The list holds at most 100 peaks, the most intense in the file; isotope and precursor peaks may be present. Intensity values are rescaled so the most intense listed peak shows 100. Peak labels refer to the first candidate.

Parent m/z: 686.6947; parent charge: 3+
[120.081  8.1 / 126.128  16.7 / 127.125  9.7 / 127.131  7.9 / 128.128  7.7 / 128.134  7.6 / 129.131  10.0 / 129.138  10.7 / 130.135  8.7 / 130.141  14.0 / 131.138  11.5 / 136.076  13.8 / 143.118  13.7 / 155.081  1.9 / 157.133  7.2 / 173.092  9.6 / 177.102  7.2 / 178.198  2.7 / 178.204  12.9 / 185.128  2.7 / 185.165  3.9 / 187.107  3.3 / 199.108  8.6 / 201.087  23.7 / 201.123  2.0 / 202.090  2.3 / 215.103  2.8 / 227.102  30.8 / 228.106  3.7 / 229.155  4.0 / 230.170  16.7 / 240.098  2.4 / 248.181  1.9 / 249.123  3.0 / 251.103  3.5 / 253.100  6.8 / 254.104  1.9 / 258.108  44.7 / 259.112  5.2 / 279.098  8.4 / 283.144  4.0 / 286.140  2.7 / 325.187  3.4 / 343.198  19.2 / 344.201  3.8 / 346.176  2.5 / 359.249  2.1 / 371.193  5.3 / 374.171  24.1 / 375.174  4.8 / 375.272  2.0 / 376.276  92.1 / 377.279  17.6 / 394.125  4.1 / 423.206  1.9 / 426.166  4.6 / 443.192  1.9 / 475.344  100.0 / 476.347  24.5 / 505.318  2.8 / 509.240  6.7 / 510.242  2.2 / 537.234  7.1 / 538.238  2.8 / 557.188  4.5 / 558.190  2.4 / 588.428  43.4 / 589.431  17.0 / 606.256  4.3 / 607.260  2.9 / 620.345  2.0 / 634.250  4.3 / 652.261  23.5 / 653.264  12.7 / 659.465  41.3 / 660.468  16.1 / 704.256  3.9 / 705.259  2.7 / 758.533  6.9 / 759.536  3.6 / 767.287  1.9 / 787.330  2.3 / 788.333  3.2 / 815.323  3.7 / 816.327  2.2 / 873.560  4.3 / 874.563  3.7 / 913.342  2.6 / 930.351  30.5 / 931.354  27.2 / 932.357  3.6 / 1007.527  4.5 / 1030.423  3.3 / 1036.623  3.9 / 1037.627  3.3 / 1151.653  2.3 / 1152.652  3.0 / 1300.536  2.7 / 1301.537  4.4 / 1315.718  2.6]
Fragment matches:
- y2, 475.344
- y1, 376.276
- b3, 258.108
- y3, 588.428
- y4, 659.465
- internal PE, 227.102
- y2 isotope, 476.347
- internal PEF, 374.171
- b2, 201.087
- internal PEFYD, 652.261
- a4, 343.198
- y1 isotope, 377.279
- y3 isotope, 589.431
- cleaved tag, 230.170
- reporter, 126.128
- y4 isotope, 660.468
- reporter, 130.141
- Imm-Y, 136.076
- internal PEFYD isotope, 653.264
- reporter, 131.138
- reporter, 129.138
- reporter, 129.131
- reporter, 127.125
- a2, 173.092
- reporter, 130.135
- internal PE-CO, 199.108
- internal YD, 279.098
- Imm-F, 120.081
- reporter, 127.131
- reporter, 128.128
- reporter, 128.134
- internal AL-CO, 157.133
- internal PEFY, 537.234
- y5, 758.533
- b4, 371.193
- b3 isotope, 259.112
- internal PEF isotope, 375.174
- internal FYD, 426.166
- internal YDYD, 557.188
- y6, 873.560
- internal DYD, 394.125
- y7, 1036.623
- a4 isotope, 344.201
- y6 isotope, 874.563
- internal PE isotope, 228.106
- internal PEFYDY, 815.323
- y5 isotope, 759.536
- internal YD-CO, 251.103
- y7 isotope, 1037.627
- internal DV-CO, 187.107
- y8 isotope, 1152.652
- internal DV, 215.103
- internal PEFY isotope, 538.238
- internal DVA, 286.140
- internal AL, 185.128
- b11, 1300.536
- b3-H2O, 240.098
- internal YDYD isotope, 558.190
- b2 isotope, 202.090
- y8, 1151.653
- internal PEFYDY isotope, 816.327
- y1-NH3, 359.249
Top candidate: AEGIPEFYDYDVALVK[TMT6plex], 99%
Mods: a TMT 6/10/11-plex tag on K16; Calculated mass: 2057.0560 Da; Mass error: +3.0 ppm; Explained intensity: 81%; Bond coverage: 11 of 15; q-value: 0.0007

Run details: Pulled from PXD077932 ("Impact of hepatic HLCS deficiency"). Material from Mus musculus was analysed. Sample conditions: run type: fraction series; material: liver; genotype: Hlcs floxed; time: 24 h fasted; tmt mix: eGFP-injected control and iCre-injected Hlcs liver knockout; fraction: 17. Protease for the digest: trypsin. MS/MS on Orbitrap Fusion Lumos, fragmentation by HCD.